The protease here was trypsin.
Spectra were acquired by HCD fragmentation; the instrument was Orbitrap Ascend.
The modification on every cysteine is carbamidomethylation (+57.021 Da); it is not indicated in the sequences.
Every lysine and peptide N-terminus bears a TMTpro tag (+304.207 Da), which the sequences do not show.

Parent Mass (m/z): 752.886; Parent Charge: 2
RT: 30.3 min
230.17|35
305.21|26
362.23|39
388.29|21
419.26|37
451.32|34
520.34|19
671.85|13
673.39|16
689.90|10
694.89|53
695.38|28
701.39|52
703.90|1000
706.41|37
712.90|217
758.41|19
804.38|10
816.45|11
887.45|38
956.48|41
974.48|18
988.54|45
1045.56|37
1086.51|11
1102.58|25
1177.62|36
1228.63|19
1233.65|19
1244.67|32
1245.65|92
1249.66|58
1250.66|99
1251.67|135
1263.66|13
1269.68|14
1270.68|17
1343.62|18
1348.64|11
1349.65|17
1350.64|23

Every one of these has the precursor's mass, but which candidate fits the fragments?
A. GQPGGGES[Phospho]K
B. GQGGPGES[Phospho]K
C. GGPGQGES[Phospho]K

Choice C (GGPGQGES[Phospho]K).

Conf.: 99%
Matched peaks: p-H3PO4^2 = 703.90; b5 = 701.39; y7-H3PO4 = 988.54; b8-H3PO4 = 956.48; b1 = 362.23; b7 = 887.45; b2 = 419.26; y8-H3PO4 = 1045.56; y4-H3PO4 = 706.41; y1 = 451.32; tag ion = 305.21; y2-H3PO4 = 520.34; b6 = 758.41; a5 = 673.39; y7 = 1086.51; y4 = 804.38